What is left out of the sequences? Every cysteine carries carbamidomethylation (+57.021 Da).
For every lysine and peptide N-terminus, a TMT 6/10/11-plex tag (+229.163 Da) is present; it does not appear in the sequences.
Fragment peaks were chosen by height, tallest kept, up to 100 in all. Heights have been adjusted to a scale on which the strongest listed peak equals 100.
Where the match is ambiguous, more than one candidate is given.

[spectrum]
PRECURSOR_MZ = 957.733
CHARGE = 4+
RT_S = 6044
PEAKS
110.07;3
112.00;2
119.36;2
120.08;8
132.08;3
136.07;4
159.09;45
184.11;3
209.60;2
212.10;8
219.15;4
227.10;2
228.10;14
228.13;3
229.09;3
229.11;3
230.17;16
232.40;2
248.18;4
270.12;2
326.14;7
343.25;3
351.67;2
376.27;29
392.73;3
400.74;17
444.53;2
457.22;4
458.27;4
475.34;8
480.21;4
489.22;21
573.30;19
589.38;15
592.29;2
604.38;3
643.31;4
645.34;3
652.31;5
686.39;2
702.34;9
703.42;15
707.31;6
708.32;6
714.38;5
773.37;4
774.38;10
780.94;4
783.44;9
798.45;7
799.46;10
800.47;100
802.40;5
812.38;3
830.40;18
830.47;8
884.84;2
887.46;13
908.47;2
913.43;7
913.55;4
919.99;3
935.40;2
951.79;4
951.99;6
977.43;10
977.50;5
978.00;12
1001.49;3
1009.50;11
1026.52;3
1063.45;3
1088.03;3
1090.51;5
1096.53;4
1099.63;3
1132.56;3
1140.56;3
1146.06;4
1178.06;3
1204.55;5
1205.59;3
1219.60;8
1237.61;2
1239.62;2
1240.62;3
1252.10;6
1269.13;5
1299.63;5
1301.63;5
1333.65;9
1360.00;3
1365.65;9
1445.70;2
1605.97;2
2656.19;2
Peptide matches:
  EVDEQM(ox)LNVQNKNSSYFVEWIPNNVK - very likely, 90%
Elemental formula: C162[13C]12H270N39[15N]3O52S; Monoisotopic mass: 3826.9809 Da; Order not fixed by the main ion series: E1-V2, V9-K12, N13-E19
Annotated peaks:
m/z 800.47: y5
m/z 159.09: imm(W)
m/z 376.27: y1
m/z 573.30: b3
m/z 830.40: b5
m/z 400.74: y5++
m/z 230.17: whole tag
m/z 589.38: y3
m/z 703.42: y4
m/z 977.43: b6
m/z 783.44: y5-NH3
m/z 702.34: b4
m/z 212.10: int PN
m/z 475.34: y2
m/z 120.08: imm(F)
m/z 326.14: int PNN
m/z 913.43: b6-CH4SO
m/z 951.99: b12++
m/z 1204.55: b8
m/z 1090.51: b7
m/z 802.40: a5
m/z 136.07: imm(Y)
m/z 913.55: y6
m/z 458.27: b2
m/z 812.38: b5-H2O
m/z 1099.63: y7
m/z 1240.62: b9-CH4SO isotope
m/z 1140.56: b8-CH4SO
m/z 184.11: int PN-CO
m/z 228.13: int LN
m/z 229.09: int NN
m/z 229.11: int VE
m/z 1239.62: b9-CH4SO
m/z 686.39: y4-NH3
Likely also present: GM(ox)SADPEEYDLADLSSLPEIDK, 3+, precursor 957.13. Ions: b4 592.29, y3 604.38, b5 707.31, y5 830.47

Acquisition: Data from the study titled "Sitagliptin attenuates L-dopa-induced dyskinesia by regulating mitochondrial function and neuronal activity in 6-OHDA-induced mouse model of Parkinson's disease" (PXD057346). Species sampled: Mus musculus. Striatal proteins digested on S-Trap with trypsin/LysC, TMT 11-plex labelled, pooled, high-pH reversed-phase fractionated into 24 fractions; nanoLC on C18 with Orbitrap Exploris 240 plus FAIMS Pro (CV -45/-60), HCD MS/MS. Experimental condition: run type: fraction series; material: striatum; mixed conditions: vehicle + L-dopa and sitagliptin + L-dopa; fraction: fraction 05. enzyme=trypsin. Fragmentation by HCD; spectra measured on Orbitrap Exploris 240.